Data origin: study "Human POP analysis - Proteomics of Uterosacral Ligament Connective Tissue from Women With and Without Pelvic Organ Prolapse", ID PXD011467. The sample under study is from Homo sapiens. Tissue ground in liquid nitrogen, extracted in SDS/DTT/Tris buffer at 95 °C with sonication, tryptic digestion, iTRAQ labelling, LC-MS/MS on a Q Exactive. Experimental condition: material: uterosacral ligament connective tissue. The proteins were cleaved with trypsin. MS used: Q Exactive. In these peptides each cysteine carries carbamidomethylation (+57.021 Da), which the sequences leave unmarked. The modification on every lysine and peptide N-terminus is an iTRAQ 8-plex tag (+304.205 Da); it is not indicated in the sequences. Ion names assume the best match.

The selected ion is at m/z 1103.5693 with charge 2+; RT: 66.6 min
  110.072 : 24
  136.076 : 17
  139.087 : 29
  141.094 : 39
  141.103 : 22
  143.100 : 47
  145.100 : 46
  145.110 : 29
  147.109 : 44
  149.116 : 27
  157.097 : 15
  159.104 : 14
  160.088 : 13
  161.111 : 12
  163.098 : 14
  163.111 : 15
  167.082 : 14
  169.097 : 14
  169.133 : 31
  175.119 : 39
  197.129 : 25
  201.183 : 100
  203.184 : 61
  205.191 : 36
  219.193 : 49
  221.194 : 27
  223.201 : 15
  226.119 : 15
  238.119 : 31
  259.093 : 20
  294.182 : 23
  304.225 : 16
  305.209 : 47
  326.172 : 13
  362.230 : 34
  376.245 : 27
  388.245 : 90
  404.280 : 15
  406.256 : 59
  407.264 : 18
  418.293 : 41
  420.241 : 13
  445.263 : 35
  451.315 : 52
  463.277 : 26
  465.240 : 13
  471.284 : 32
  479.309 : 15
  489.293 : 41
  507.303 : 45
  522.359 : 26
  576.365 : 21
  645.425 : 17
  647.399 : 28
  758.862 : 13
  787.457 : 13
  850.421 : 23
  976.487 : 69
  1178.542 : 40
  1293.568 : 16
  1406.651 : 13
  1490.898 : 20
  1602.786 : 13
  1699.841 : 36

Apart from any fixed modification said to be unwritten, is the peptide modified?
None.

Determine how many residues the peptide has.
Its length is 17 residues.

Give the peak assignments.
175.119 is y1 +R, 976.487 is y8, 1178.542 is y10 +SD, 1293.568 is y11 +D, 1406.651 is y12 +L, 1602.786 is y14 +PV, 1699.841 is y15 +P, 850.421 is y15²⁺, 406.256 is b1 +T, 507.303 is b2 +T, 489.293 is b2-H2O, 479.309 is a2, 576.365 is a3, 294.182 is PPV internal, 407.264 is PPVL internal, 136.076 is imm Y, 305.209 is intact tag

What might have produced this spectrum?
TTPPVLDSDGSFFLYSR (0.99)

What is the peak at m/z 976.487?
The signal at m/z 976.487 is annotated y8: the last 8 residues (GSFFLYSR), charge 1+.

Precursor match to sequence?
Against the calculated m/z of 1103.5703, the error is -0.9 ppm.

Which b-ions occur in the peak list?
b1 and b2.